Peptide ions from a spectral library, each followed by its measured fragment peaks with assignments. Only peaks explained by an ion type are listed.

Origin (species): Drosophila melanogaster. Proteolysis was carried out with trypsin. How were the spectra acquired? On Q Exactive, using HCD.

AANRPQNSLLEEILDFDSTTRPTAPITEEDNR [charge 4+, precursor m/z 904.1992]
[102.0539, 15] [Imm-E]
[115.0866, 8] [a(2)]
[120.0792, 29] [Imm-F]
[143.0796, 5] [b(2)]
[173.1281, 13] [int. SL-CO]
[175.1188, 13] [y(1)]
[186.0867, 6] [int. AN]
[197.1280, 10] [int. IT-H2O]
[199.1805, 7] [int. LL-CO]
[201.1230, 15] [int. SL]
[215.1387, 17] [int. IT]
[226.1199, 5] [int. PQ]
[227.1757, 6] [int. LL]
[229.1172, 10] [int. LD]
[241.0815, 10] [int. EE-H2O]
[243.1335, 26] [int. LE]
[259.0918, 27] [int. EE]
[272.1356, 9] [y(2)-NH3]
[289.1614, 90] [y(2)]
[354.1640, 7] [int. LEE-H2O]
[372.1763, 28] [int. LEE]
[404.1881, 7] [y(3)]
[411.2033, 11] [b(8)-H2O²⁺]
[411.6998, 9] [b(8)-NH3²⁺]
[413.2262, 16] [b(4)]
[420.2091, 20] [b(8)²⁺]
[467.7469, 13] [b(9)-H2O²⁺]
[476.7516, 27] [b(9)²⁺]
[487.2309, 7] [y(8)²⁺]
[524.7820, 6] [b(10)-NH3²⁺]
[533.2272, 8] [y(4)]
[533.2912, 26] [b(10)²⁺]
[589.3055, 8] [b(11)-NH3²⁺]
[597.8141, 35] [b(11)²⁺]
[638.3377, 9] [b(6)]
[653.3339, 8] [b(12)-H2O²⁺]
[653.8229, 11] [b(12)-NH3²⁺]
[662.3389, 51] [b(12)²⁺]
[699.8559, 6] [y(12)²⁺]
[700.3567, 7] [y(12)²⁺ iso1]
[718.8796, 8] [b(13)²⁺]
[750.3755, 10] [y(13)²⁺]
[752.3768, 12] [b(7)]
[763.3183, 15] [y(6)]
[800.8965, 11] [y(14)²⁺]
[821.3958, 7] [b(8)-H2O]
[822.3978, 7] [b(8)-H2O iso1]
[839.4108, 24] [b(8)]
[844.4146, 65] [y(15)²⁺]
[901.9289, 36] [y(16)²⁺]
[924.4998, 15] [a(9)]
[935.4672, 6] [b(9)-NH3]
[952.4940, 67] [b(9)]
[966.4604, 5] [y(17)-H2O²⁺]
[973.4540, 18] [y(8)]
[975.4616, 76] [y(17)²⁺]
[1023.9678, 7] [y(18)-H2O²⁺]
[1024.4723, 12] [y(18)-NH3²⁺]
[1032.9774, 100] [y(18)²⁺]
[1037.5825, 10] [a(10)]
[1065.5793, 41] [b(10)]
[1080.5090, 8] [y(19)-H2O²⁺]
[1089.5182, 98] [y(19)²⁺]
[1146.0612, 24] [y(20)²⁺]
[1194.6206, 21] [b(11)]
[1201.5752, 7] [y(21)-H2O²⁺]
[1210.5831, 19] [y(21)²⁺]
[1242.5942, 26] [y(11)]
[1275.1095, 13] [y(22)²⁺]
[1295.6635, 6] [a(12)]
[1323.6633, 39] [b(12)]
[1331.6494, 8] [y(23)²⁺]
[1436.7410, 7] [b(13)]
Estimated probability: 0.99

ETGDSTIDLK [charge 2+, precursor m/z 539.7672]
[102.0553, 31] [a(1)]
[129.1023, 80] [y(1)-H2O]
[130.0863, 53] [y(1)-NH3]
[147.1126, 100] [y(1)]
[203.1026, 35] [a(2)]
[213.0870, 47] [b(2)-H2O]
[231.0974, 8] [b(2)]
[242.0776, 11] [int. GDS-H2O]
[242.1845, 8] [y(2)-H2O]
[260.0874, 8] [int. GDS]
[260.1967, 100] [y(2)]
[330.1644, 18] [int. TID]
[357.2126, 8] [y(3)-H2O]
[375.2234, 64] [y(3)]
[385.1355, 42] [b(4)-H2O]
[417.1985, 23] [int. DSTI]
[472.1656, 10] [b(5)-H2O]
[488.3079, 42] [y(4)]
[589.3527, 38] [y(5)]
[676.3866, 59] [y(6)]
[791.4093, 20] [y(7)]
[830.4241, 17] [y(8)-H2O]
[831.4115, 18] [y(8)-NH3]
[848.4351, 59] [y(8)]
[949.4828, 7] [y(9)]
Estimated probability: 0.99

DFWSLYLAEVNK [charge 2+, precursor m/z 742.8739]
[102.0553, 7] [Imm-E]
[120.0809, 75] [Imm-F]
[129.1023, 19] [y(1)-H2O]
[130.0864, 8] [y(1)-NH3]
[136.0757, 84] [Imm-Y]
[147.1127, 11] [y(1)]
[159.0916, 100] [Imm-W]
[173.1284, 7] [int. SL-CO]
[183.1131, 3] [int. SL-H2O]
[185.1286, 4] [int. LA]
[201.0873, 7] [int. AE]
[201.1236, 8] [int. SL]
[214.1182, 3] [int. VN]
[229.1180, 5] [int. EV]
[235.1076, 41] [a(2)]
[244.1295, 6] [y(2)-NH3]
[249.1582, 6] [int. LY-CO]
[256.1083, 7] [int. WS-H2O]
[261.1554, 17] [y(2)]
[263.1020, 14] [b(2)]
[274.1186, 5] [int. WS]
[277.1542, 8] [int. LY]
[314.1694, 4] [int. LAE]
[348.1925, 3] [int. YLA]
[360.2251, 12] [y(3)]
[364.1862, 6] [int. SLY]
[449.1794, 4] [b(3)]
[489.2674, 10] [y(4)]
[518.2042, 7] [b(4)-H2O]
[560.3057, 15] [y(5)]
[631.2822, 3] [b(5)-H2O]
[673.3913, 12] [y(6)]
[836.4514, 17] [y(7)]
[949.5352, 6] [y(8)]
[1036.5651, 12] [y(9)]
Estimated probability: 0.99

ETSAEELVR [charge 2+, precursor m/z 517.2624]
[102.0553, 26] [a(1)]
[112.0872, 5] [Imm-R-NH3]
[158.0925, 8] [y(1)-NH3]
[175.1189, 73] [y(1)]
[203.1026, 28] [a(2)]
[213.0871, 30] [b(2)-H2O]
[231.0973, 15] [b(2)]
[257.1609, 9] [y(2)-NH3]
[274.1865, 24] [y(2)]
[288.1186, 6] [int. SAE]
[300.1197, 20] [b(3)-H2O]
[371.1557, 9] [b(4)-H2O]
[387.2712, 40] [y(3)]
[417.1621, 6] [int. SAEE]
[498.3040, 7] [y(4)-H2O]
[500.1983, 5] [b(5)-H2O]
[627.3448, 25] [y(5)-H2O]
[645.3562, 100] [y(5)]
[716.3937, 52] [y(6)]
[785.4154, 6] [y(7)-H2O]
[786.4053, 5] [y(7)-NH3]
[803.4254, 92] [y(7)]
[904.4683, 6] [y(8)]
Estimated probability: 0.99

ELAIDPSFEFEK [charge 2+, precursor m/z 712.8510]
[102.0553, 12] [a(1)]
[120.0809, 42] [Imm-F]
[129.1023, 21] [y(1)-H2O]
[130.0864, 9] [y(1)-NH3]
[147.1128, 18] [y(1)]
[215.1389, 100] [a(2)]
[225.1234, 22] [b(2)-H2O]
[243.1335, 55] [b(2)]
[258.1462, 5] [y(2)-H2O]
[276.1559, 5] [y(2)]
[282.1084, 4] [int. DPS-H2O]
[296.1600, 19] [b(3)-H2O]
[300.1187, 4] [int. DPS]
[300.1552, 13] [int. AID]
[314.1725, 32] [b(3)]
[332.1613, 5] [int. PSF]
[423.2242, 22] [y(3)]
[433.2077, 4] [y(7)-H2O²⁺]
[442.2125, 12] [y(7)²⁺]
[461.2021, 18] [int. PSFE]
[534.2554, 4] [y(4)-H2O]
[552.2663, 15] [y(4)]
[608.2709, 9] [int. PSFEF]
[699.3355, 11] [y(5)]
[737.3115, 8] [int. PSFEFE]
[786.3654, 12] [y(6)]
[865.4075, 6] [y(7)-H2O]
[883.4193, 100] [y(7)]
[998.4451, 31] [y(8)]
[1111.5294, 11] [y(9)]
[1182.5740, 12] [y(10)]
Estimated probability: 0.99

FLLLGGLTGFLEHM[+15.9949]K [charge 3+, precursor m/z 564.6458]
[102.0552, 3] [Imm-E]
[110.0714, 8] [Imm-H]
[120.0809, 100] [Imm-F]
[129.1024, 10] [y(1)-H2O]
[130.0860, 3] [y(1)-NH3]
[143.1176, 4] [int. LG-CO]
[147.1127, 6] [y(1)]
[171.1129, 4] [int. LG]
[187.1434, 4] [int. LT-CO]
[197.1286, 2] [int. LT-H2O]
[199.1803, 29] [int. LL-CO]
[215.1390, 6] [int. LT]
[227.1749, 11] [int. LL]
[228.1339, 15] [int. LGG]
[233.1646, 66] [a(2)]
[261.1596, 38] [b(2)]
[272.1595, 16] [int. GLT]
[294.1478, 9] [y(2)]
[329.1823, 4] [int. GGLT]
[341.2177, 5] [int. LLGG]
[367.2079, 8] [y(3)-CH4SO]
[374.2437, 6] [b(3)]
[431.2068, 12] [y(3)]
[489.7378, 5] [y(8)²⁺]
[496.2484, 3] [y(4)-CH4SO]
[542.2373, 3] [y(4)-H2O]
[546.2814, 2] [y(9)²⁺]
[560.2474, 6] [y(4)]
[603.2974, 6] [y(11)²⁺]
[659.8409, 3] [y(12)²⁺]
[673.3320, 7] [y(5)]
[756.4004, 2] [y(6)-CH4SO]
[813.4268, 9] [y(7)-CH4SO]
[820.3961, 5] [y(6)]
[877.4200, 12] [y(7)]
[914.4727, 12] [y(8)-CH4SO]
[978.4653, 11] [y(8)]
[1141.6031, 9] [y(11)-CH4SO]
[1205.5941, 7] [y(11)]
Estimated probability: 0.99